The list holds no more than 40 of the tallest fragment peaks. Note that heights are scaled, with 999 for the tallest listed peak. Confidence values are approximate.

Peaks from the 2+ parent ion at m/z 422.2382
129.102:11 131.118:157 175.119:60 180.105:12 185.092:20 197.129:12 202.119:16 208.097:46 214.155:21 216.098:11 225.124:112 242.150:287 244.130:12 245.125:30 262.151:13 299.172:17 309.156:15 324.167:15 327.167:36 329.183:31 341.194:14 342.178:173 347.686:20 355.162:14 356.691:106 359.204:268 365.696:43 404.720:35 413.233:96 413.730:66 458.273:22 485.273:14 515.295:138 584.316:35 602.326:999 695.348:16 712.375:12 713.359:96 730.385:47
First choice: LQSGVPSR
P(correct): 0.99
Could also be: none found
PTMs: none
Formula: C35H62N12O12
Error: +1.0 ppm
Share of listed intensity explained: 87%
Neutral mass: 842.462 Da
Stretches of unproven order: none
Fragment ions:
175.119 y1 +R
262.151 y2 +S
359.204 y3 +P
458.273 y4 +V
515.295 y5 +G
602.326 y6 +S
730.385 y7 +Q
365.696 y7++
242.150 b2 +LQ
329.183 b3 +S
485.273 b5 +GV
245.125 y2-NH3
341.194 y3-H2O
342.178 y3-NH3
584.316 y6-H2O
712.375 y7-H2O
713.359 y7-NH3
356.691 y7-H2O++
225.124 b2-NH3
214.155 a2
413.233 p-H2O++
413.730 p-NH3++
185.092 int PS
197.129 int VP
216.098 int QS
244.130 int SGV

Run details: Species of origin: Homo sapiens. The sample: material: blood plasma IgG; clinical group: healthy control. Digestion protease: trypsin. The peptide ions were fragmented by HCD; the mass spectrometer was Orbitrap Fusion Lumos.